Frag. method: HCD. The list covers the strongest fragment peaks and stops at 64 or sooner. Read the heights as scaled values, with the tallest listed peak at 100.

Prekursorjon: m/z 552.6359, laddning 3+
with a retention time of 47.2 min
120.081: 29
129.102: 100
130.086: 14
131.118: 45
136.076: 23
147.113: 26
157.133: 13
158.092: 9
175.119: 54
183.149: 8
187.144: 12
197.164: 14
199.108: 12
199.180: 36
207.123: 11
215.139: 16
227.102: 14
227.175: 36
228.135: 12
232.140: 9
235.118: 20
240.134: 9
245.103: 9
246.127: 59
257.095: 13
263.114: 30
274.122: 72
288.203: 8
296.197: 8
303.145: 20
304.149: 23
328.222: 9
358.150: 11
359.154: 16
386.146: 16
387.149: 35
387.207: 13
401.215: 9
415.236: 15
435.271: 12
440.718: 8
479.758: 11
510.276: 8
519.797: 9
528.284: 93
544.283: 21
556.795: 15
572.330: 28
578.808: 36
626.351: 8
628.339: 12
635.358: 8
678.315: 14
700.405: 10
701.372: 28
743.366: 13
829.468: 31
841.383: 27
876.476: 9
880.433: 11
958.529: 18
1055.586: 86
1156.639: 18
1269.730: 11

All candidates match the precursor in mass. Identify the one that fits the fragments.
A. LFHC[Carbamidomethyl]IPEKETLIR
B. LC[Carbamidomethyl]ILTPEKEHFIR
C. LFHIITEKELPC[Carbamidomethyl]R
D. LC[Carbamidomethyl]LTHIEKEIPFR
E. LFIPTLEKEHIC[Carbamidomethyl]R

The answer is B, LC[Carbamidomethyl]ILTPEKEHFIR.

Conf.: near certain, 99%
Ions assigned:
175.12,y(1)
288.20,y(2)
435.27,y(3)
572.33,y(4)
701.37,y(5)
829.47,y(6)
415.24,y(6)^2
479.76,y(7)^2
528.28,y(8)^2
578.81,y(9)^2
274.12,b(2)
387.21,b(3)
158.09,y(1)-NH3
626.35,y(10)-H2O^2
246.13,a(2)
328.22,int. ILT
120.08,immonium F